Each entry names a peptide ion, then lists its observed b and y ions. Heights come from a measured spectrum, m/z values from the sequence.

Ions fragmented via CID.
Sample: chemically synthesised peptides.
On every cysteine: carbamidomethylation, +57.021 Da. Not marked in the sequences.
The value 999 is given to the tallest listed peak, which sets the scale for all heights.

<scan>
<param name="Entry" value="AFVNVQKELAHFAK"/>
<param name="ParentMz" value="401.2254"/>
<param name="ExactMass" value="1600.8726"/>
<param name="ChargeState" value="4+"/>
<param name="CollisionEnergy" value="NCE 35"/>
<mzs>1071.595 1029.573 943.536 916.489 815.441 692.872 692.391 686.398 659.351 642.857 619.338 585.835 573.314 550.809 536.301 531.293 515.290 502.277 485.930 472.272 462.251 432.224 428.907 413.228 408.224 394.227 365.218 357.870 343.703 318.181 315.184 287.161 272.485 251.642 229.471 219.113 218.150 183.113 147.113</mzs>
<intensities>1 1 1 1 1 1 1 1 1 19 3 16 4 1 6 1 4 19 1 3 999 1 43 2 1 1 4 2 5 2 2 2 1 2 1 59 1 1 1</intensities>
<annotation>"y9" "b9" "y8" "b8" "y7" "b12^2" "y12^2" "y6" "b6" "y11^2" "b11^2" "y10^2" "y5" "b10^2" "y9^2" "b5" "b9^2" "y4" "b13^3" "y8^2" "b12^3" "b4" "y11^3" "b11^3" "y7^2" "b7^2" "y3" "y9^3" "y6^2" "b3" "y8^3" "y5^2" "y7^3" "y4^2" "y6^3" "b2" "y2" "y3^2" "y1"</annotation>
</scan>

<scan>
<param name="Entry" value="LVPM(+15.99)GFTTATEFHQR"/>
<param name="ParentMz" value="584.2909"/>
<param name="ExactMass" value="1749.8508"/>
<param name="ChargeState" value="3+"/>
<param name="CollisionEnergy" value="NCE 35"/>
<mzs>1294.617 1164.561 1035.518 989.480 934.470 888.432 863.433 819.391 817.395 769.856 762.385 721.330 716.347 661.338 647.812 619.302 545.767 457.248 440.236 409.201 310.213 303.178 294.156 213.160 175.119</mzs>
<intensities>1 1 1 1 1 1 1 2 1 999 2 5 1 11 3 3 1 1 1 1 1 1 1 48 1</intensities>
<annotation>"y11" "b11" "b10" "y8" "b9" "y7" "b8" "y14^2" "y6" "y13^2" "b7" "y12^2" "y5" "b6" "y11^2" "y10^2" "y9^2" "b4" "y3" "y6^2" "b3" "y2" "y4^2" "b2" "y1"</annotation>
</scan>

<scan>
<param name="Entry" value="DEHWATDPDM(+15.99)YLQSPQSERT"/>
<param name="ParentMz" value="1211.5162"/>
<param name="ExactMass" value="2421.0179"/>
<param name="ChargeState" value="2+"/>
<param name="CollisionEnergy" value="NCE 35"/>
<mzs>1214.442 1154.003 1151.987 1089.481 1067.406 1045.527 1020.952 1009.415 965.899 952.380 932.443 927.912 892.394 855.327 853.344 841.870 809.828 804.385 784.357 740.300 717.353 689.256 678.317 639.252 620.300 568.215 492.241 405.209 382.136</mzs>
<intensities>6 230 158 302 207 141 91 5 9 21 187 11 12 999 14 3 8 403 13 174 336 11 11 220 11 190 37 14 110</intensities>
<annotation>"b10" "y19^2" "b19^2" "y18^2" "b9" "y9" "y17^2" "b17^2" "b16^2" "b8" "y8" "y16^2" "y15^2" "b7" "b14^2" "y14^2" "b13^2" "y7" "y13^2" "b6" "y6" "b11^2" "y11^2" "b5" "y5" "b4" "y4" "y3" "b3"</annotation>
</scan>

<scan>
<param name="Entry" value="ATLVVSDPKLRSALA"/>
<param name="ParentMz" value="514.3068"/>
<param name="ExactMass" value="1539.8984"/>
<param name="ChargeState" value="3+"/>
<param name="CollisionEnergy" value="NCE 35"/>
<mzs>911.520 855.541 783.425 758.488 735.438 726.433 686.372 684.914 634.372 630.393 628.372 578.838 571.345 529.304 517.309 484.313 428.274 385.245 361.208 286.176 274.176 259.158 203.139 173.092</mzs>
<intensities>1 5 4 2 26 74 79 999 8 12 328 392 16 127 1 58 399 94 4 27 2 1 5 36</intensities>
<annotation>"b9" "y8" "b8" "y7" "y14^2" "b14^2" "b7" "y13^2" "b12^2" "y6" "y12^2" "y11^2" "b6" "y10^2" "y5" "b5" "y8^2" "b4" "y4" "b3" "y3" "y5^2" "y2" "b2"</annotation>
</scan>

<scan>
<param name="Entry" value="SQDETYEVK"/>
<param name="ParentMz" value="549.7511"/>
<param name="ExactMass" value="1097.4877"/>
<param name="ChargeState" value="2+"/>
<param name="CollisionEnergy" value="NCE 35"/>
<mzs>1011.463 952.389 883.404 853.321 768.377 724.278 639.335 561.215 538.287 506.235 460.167 442.206 375.224 331.125 320.171 246.181 216.098</mzs>
<intensities>6 235 999 165 473 112 736 79 369 101 293 317 204 114 4 190 75</intensities>
<annotation>"y8" "b8" "y7" "b7" "y6" "b6" "y5" "b5" "y4" "y8^2" "b4" "y7^2" "y3" "b3" "y5^2" "y2" "b2"</annotation>
</scan>

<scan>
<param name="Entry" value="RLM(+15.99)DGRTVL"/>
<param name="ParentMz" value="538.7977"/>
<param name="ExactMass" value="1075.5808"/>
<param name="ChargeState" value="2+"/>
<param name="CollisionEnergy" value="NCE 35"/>
<mzs>945.493 920.487 846.425 807.403 745.377 660.367 589.276 545.341 532.255 488.319 460.747 423.716 417.228 404.205 373.192 332.218 295.142 273.174 270.192 231.170</mzs>
<intensities>1 21 1 12 4 26 9 999 316 11 42 90 14 1 75 6 1 1 14 10</intensities>
<annotation>"b8" "y8" "b7" "y7" "b6" "y6" "b5" "y5" "b4" "y4" "y8^2" "b7^2" "b3" "y7^2" "b6^2" "y3" "b5^2" "y5^2" "b2" "y2"</annotation>
</scan>

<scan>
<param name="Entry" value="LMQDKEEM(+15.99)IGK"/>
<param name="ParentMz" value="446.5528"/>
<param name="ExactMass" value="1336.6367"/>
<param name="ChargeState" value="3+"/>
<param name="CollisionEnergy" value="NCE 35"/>
<mzs>1093.519 1021.433 965.461 874.398 850.434 745.355 722.339 616.312 612.784 596.273 593.296 567.762 547.263 511.220 488.217 483.234 464.254 437.702 425.721 373.190 373.181 361.673 317.218 308.660 297.152 245.132 204.134 159.113 147.113</mzs>
<intensities>1 3 3 2 7 4 16 4 680 12 17 5 999 9 7 203 21 20 92 32 32 3 13 1 2 163 13 1 3</intensities>
<annotation>"y9" "b8" "y8" "b7" "y7" "b6" "y6" "b5" "y10^2" "b10^2" "y5" "b9^2" "y9^2" "b8^2" "b4" "y8^2" "y4" "b7^2" "y7^2" "b3" "b6^2" "y6^2" "y3" "b5^2" "y5^2" "b2" "y2" "y3^2" "y1"</annotation>
</scan>